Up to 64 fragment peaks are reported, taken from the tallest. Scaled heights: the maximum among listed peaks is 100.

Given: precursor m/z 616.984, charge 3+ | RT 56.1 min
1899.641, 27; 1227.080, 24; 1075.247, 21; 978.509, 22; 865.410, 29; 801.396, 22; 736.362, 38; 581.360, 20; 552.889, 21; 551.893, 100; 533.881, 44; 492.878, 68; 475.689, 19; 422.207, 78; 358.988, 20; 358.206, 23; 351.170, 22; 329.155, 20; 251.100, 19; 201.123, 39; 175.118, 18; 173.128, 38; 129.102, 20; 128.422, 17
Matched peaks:
y(3)	351.170
y(4)	422.207
y(7)	736.362
y(8)	865.410
b(2)	201.123
y(1)-H2O	129.102
y(4)-CH4SO	358.206
a(2)	173.128
What it could be: {"VTIGDVNATLENSIAGM[Oxidation]K": 0.90}
PTMs: oxidation on M17
Elemental formula: C77H133N21O29S
Calculated monoisotopic mass: 1847.9299 Da
Bonds covered: 5 of 17
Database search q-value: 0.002
Organism: Clostridioides difficile
Measured neutral mass: 1847.930 Da
Residues the ladder does not order: V1-T2, I3-L10, N12-I14, G16-K18

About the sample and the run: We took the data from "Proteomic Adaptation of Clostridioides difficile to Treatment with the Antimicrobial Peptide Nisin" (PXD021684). The biological material was derived from Clostridioides difficile 630. The study follows the proteome of Clostridioides difficile 630Δerm adapting to a sublethal dose of the antimicrobial peptide nisin. Cultures in three biological replicates were sampled before treatment and 90 and 180 min after nisin addition. Cytosolic and membrane-enriched fractions were analysed separately by gel-based LC-MS/MS. Experimental condition: strain: 630Δerm; genotype: wild type; material: cells; medium: brain heart infusion; treatment: none (control, before nisin); time: 0 min; extract: membrane fraction; method: Q Exactive, top10 DDA. Enzymatic digestion was performed using trypsin. Fragmentation was done with HCD.